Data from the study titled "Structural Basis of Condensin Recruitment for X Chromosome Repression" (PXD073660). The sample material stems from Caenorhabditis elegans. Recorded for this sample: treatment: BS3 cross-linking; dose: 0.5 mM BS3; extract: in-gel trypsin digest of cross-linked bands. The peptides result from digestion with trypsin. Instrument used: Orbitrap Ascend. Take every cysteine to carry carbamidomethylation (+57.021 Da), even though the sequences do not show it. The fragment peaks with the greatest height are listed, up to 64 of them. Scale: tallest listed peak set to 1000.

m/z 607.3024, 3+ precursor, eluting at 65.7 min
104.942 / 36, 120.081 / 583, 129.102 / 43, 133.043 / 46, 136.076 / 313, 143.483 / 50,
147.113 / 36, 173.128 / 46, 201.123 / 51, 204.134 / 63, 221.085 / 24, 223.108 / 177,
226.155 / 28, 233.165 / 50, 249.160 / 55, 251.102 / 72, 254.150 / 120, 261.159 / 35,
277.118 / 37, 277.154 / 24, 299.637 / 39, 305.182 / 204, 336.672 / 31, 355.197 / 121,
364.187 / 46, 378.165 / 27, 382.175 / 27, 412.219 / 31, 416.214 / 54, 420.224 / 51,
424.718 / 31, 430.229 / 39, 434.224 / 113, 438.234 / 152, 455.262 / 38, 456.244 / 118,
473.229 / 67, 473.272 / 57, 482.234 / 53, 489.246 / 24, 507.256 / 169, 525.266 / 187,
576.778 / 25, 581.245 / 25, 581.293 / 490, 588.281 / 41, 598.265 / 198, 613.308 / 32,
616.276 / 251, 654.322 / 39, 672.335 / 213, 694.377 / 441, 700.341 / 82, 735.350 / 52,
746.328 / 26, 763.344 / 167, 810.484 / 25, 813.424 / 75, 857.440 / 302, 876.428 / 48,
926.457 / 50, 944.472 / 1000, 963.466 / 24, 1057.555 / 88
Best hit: [+26.0157]-INTTCFISYIFETGK, 0.90
Modified residues: an acetaldehyde adduct on the N-terminus
Theoretical neutral mass: 1818.8862 Da
Mass error: -0.5 ppm
Matched intensity: 79%
Backbone bonds with an ion: 13 of 14
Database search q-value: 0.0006
Protein: Condensin complex subunit capg-1 (capg-1, G5EFJ4)
Protein's organism: Caenorhabditis elegans
Observed mass: 1818.885 Da
Fragment ions: 944.472 is y(8) | 120.081 is immonium F | 581.293 is y(5) | 694.377 is y(6) | 136.076 is immonium Y | 857.440 is y(7) | 616.276 is b(5) | 305.182 is y(3) | 598.265 is b(5)-H2O | 223.108 is SY-CO internal | 763.344 is b(6) | 438.234 is b(4)-H2O | 355.197 is b(3) | 254.150 is b(2) | 456.244 is b(4) | 434.224 is y(4) | 1057.555 is y(9) | 251.102 is SY internal | 204.134 is y(2) | 249.160 is YI-CO internal | 416.214 is y(4)-H2O | 735.350 is a(6) | 201.123 is IS internal | 926.457 is y(8)-H2O | 233.165 is FI-CO internal | 876.428 is b(7) | 173.128 is IS-CO internal | 364.187 is ISY internal | 133.043 is immonium C(cam) | 129.102 is y(1)-H2O | 588.281 is a(5) | 277.118 is FE internal | 147.113 is y(1) | 261.159 is FI internal | 226.155 is a(2) | 378.165 is FET internal | 277.154 is YI internal | 963.466 is b(8)